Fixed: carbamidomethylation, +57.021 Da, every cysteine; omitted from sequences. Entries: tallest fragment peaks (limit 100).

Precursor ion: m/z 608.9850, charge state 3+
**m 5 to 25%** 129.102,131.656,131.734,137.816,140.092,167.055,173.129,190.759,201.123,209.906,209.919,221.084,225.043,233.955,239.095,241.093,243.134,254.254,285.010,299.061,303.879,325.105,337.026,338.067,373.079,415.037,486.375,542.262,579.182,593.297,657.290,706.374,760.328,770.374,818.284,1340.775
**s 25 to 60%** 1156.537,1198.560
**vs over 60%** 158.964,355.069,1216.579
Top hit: SLNIQLETGVLDTM(+15.99)FK (90%)
Molecular formula: C80H133N19O27S
Error: -0.4 ppm
Taxon: Candidatus Nitrosocaldus
Measured neutral mass: 1823.933 Da
Residues whose order the peaks leave open: S1-L2, N3-V10, T13-K16
Marked peaks:
- 129.102: y_1-18
- 173.129: a_2
- 201.123: b_2
- 542.262: y_4
- 657.290: y_5
- 706.374: y_6-64
- 770.374: y_6

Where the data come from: Sample origin: Candidatus Nitrosocaldus cavascurensis. The sample was digested using trypsin. The instrument in this experiment was Q Exactive HF. Peaks come from MaxQuant's processed lists, in which most multiply charged fragments are given as 1+.